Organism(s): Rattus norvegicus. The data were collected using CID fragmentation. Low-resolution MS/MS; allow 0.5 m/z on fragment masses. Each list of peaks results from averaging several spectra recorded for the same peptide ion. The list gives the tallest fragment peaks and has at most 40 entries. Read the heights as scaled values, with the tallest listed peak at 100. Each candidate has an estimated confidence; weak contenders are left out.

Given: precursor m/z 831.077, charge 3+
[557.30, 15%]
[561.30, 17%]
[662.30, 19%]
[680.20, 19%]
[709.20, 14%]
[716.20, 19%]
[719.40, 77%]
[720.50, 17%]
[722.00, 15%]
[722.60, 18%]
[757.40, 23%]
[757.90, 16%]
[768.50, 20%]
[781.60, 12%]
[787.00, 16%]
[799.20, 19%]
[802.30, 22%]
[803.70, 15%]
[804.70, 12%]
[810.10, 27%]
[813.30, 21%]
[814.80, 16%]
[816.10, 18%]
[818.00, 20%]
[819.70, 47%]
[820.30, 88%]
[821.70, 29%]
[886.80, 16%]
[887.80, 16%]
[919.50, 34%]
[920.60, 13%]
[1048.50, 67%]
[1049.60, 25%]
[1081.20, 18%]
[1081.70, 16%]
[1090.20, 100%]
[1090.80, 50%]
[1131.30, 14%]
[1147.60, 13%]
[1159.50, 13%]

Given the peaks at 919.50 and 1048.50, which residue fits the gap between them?
gap=129.00; residue=glutamate (E); residue mass=129.04

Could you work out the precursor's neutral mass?
2490.209 Da, obtained as 3 × (m/z − 1.00728).

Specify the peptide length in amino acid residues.
It contains 23 residues.

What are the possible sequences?
  ALKPPC[+57.0215]DLSM[+15.9949]QSVEVTGTTEGVR 99%

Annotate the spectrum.
y20++ = 1090.20 | y8 = 820.30 | y7 = 719.40 | y10 = 1048.50 | y9 = 919.50 | y10 M+1 = 1049.60 | y6 = 662.30 | y15++ = 799.20 | b20++ or y20-H2O++ = 1081.20 | b13++ = 722.60 | y7 M+1 = 720.50 | y5 = 561.30 | b14++ = 787.00 | b22++ = 1159.50 | y11 = 1147.60 | y9 M+1 = 920.60

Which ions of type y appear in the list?
y5, y6, y7, y8, y9, y10, y11, y15 and y20.

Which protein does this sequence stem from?
Long-chain-fatty-acid--CoA ligase 1 (Acsl1, P18163), residues 50 to 72.